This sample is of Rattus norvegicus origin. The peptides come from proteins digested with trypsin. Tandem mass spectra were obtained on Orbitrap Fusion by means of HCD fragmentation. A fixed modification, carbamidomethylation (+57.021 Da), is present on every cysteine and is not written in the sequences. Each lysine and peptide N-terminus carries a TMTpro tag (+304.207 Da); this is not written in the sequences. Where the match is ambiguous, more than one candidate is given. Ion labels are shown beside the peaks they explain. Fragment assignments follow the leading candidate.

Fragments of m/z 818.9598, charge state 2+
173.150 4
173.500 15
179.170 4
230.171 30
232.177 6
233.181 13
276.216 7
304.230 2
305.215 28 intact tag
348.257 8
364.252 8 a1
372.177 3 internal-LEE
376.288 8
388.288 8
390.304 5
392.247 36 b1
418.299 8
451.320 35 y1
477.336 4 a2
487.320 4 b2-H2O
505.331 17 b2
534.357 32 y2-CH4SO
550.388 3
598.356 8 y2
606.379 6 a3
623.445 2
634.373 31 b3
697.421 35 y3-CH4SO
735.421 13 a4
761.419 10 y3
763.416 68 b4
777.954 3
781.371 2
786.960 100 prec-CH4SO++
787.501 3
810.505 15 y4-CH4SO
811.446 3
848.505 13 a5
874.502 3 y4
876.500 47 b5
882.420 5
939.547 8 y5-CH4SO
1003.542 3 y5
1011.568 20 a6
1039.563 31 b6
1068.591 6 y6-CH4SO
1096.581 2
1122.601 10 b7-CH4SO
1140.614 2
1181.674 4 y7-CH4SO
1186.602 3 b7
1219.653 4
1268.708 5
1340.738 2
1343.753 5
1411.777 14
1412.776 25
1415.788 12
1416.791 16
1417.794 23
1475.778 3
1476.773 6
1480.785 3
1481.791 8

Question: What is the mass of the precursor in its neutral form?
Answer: M = (m/z − 1.00728) × 2 = 1635.905 Da.

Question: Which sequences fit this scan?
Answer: SLEEIYM(ox)K
Confidence: near certain, 99%
Lower-ranked matches: -

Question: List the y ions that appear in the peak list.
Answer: y1, y2, y3, y4 and y5.

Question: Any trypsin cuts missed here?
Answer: Missed cleavages: none.

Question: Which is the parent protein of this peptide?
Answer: Protein IMPACT (Impact, Q5GFD9), residues 88 to 95.